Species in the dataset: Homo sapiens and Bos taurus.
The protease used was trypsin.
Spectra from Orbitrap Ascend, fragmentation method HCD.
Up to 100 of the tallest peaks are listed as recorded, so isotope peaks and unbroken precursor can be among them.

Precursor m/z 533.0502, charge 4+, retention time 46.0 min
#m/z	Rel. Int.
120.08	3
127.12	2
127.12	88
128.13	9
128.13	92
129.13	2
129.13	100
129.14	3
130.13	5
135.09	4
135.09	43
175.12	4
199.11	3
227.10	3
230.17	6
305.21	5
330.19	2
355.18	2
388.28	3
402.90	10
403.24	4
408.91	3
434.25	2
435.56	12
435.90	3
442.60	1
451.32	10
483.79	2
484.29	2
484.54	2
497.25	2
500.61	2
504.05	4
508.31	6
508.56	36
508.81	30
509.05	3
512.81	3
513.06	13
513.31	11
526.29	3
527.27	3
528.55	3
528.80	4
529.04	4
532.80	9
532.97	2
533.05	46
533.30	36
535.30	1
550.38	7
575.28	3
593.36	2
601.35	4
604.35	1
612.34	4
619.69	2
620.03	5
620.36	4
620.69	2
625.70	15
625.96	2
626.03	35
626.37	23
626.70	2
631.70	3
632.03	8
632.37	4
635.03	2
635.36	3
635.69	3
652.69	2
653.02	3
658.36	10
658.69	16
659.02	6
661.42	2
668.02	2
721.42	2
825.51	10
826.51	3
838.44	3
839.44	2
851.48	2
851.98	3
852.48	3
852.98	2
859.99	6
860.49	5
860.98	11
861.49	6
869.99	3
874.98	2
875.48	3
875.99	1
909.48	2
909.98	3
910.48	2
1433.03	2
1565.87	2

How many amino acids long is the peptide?
The peptide is 9 residues long.

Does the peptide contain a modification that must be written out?
Yes, record a TMTpro tag on the N-terminus, phosphorylation on S3, a TMTpro tag on K4 and a TMTpro tag on K9.

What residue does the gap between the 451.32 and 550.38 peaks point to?
The spacing of 99.06 matches valine (V), whose residue mass is 99.07.

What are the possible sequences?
{"(+304.21)-ERS(+79.97)K(+304.21)DFQVK(+304.21)": "99%"}

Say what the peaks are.
451.32 [y1], 550.38 [y2], 825.51 [y4], 434.25 [b1], 435.56 [b5(3+)], 527.27 [b7(3+)], 661.42 [y3-NH3], 721.42 [y7-H3PO4(2+)], 330.19 [b3-H3PO4(2+)], 508.56 [precursor-H3PO4(4+)], 528.55 [precursor-H2O(4+)], 528.80 [precursor-NH3(4+)], 533.05 [precursor(4+)], 120.08 [imm(F)], 305.21 [intact tag], 127.12 [reporter ion], 127.12 [reporter ion], 128.13 [reporter ion], 128.13 [reporter ion], 129.13 [reporter ion], 129.13 [reporter ion], 129.14 [reporter ion], 130.13 [reporter ion], 435.90 [b5(3+) isotope], 508.81 [precursor-H3PO4(4+) isotope], 509.05 [precursor-H3PO4(4+) 2nd isotope], 529.04 [precursor-NH3(4+) isotope], 533.30 [precursor(4+) isotope], 826.51 [y4 isotope]

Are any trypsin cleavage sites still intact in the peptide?
Cleavage was missed after R2 and K4, for a total of 2.

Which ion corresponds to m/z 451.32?
The peak at m/z 451.32 belongs to y1, i.e. the last residue (K), charge 1+.

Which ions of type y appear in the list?
y1, y2 and y4.

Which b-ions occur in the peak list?
b1, b5 and b7.